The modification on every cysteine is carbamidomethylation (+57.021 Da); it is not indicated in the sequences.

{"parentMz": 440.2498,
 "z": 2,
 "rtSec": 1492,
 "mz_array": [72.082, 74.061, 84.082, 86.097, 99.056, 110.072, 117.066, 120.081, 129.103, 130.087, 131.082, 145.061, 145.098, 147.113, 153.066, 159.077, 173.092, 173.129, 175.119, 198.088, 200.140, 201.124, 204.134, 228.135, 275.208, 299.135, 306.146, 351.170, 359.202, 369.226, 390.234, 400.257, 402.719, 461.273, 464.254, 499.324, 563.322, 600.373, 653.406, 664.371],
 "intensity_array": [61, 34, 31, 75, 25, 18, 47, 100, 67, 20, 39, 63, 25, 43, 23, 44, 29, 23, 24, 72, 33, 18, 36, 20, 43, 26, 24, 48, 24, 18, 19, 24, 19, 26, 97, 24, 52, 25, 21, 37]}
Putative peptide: TGFLAN[Deamidated]KK (99%)
Modifications: deamidation on N6
Elemental formula: C40H66N10O12
Calculated mass: 878.4862 Da
Explained intensity: 38%
Bond coverage: 6 of 7
Species: Ectocarpus siliculosus
Matched peaks: 74.06 a1 | 84.08 imm K-NH3 | 86.10 imm L/I | 120.08 imm F | 129.10 y1-H2O | 130.09 y1-NH3 | 131.08 a2 | 147.11 y1 | 159.08 b2 | 275.21 y2 | 306.15 b3 | 390.23 y3 | 461.27 y4

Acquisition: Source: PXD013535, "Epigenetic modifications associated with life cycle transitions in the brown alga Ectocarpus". The biological material was derived from Ectocarpus siliculosus. The digesting enzyme was trypsin. Fragmentation was carried out by HCD, with Q Exactive HF-X as the instrument.